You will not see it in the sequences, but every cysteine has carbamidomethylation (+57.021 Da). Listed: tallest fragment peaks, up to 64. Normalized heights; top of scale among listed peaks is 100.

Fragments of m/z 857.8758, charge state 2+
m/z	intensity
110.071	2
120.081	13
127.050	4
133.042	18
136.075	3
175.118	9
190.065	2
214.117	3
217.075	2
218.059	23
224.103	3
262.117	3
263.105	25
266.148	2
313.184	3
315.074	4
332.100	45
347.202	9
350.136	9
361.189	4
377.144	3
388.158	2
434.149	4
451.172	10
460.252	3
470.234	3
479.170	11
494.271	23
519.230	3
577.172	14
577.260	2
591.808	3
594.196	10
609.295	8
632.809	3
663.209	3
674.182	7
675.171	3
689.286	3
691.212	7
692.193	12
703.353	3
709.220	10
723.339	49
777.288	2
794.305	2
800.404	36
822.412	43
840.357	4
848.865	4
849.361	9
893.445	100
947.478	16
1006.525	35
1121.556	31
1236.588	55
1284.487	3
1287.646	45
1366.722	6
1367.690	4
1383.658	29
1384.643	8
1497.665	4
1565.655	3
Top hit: CGNFDDIAVNDFATR, probability 0.99
Formula: C72H107N21O26S; Theoretical neutral mass: 1713.7417 Da; Mass error: -2.7 ppm; Bonds covered: 12 of 14; Taxon: Homo sapiens; Stretches of unproven order: C1-G2, A13-T14
Peaks accounted for: immonium F = 120.081, a1 = 133.042, y1 = 175.118, a2 = 190.065, int. VN = 214.117, b2 = 218.059, int. NF = 262.117, b3-NH3 = 315.074, b3 = 332.100, y3 = 347.202, int. NFD = 377.144, a4 = 451.172, b4 = 479.170, y4 = 494.271, b5-NH3 = 577.172, b5 = 594.196, y5 = 609.295, b6-H2O = 691.212, b6-NH3 = 692.193, b6 = 709.220, y6 = 723.339, y7 = 822.412, precursor-H2O^2 = 848.865, precursor-NH3^2 = 849.361, y8 = 893.445, y9 = 1006.525, y10 = 1121.556, y11 = 1236.588, y12 = 1383.658

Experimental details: The material is from Homo sapiens. Experimental condition: fraction: 02. Fragmentation mode: HCD.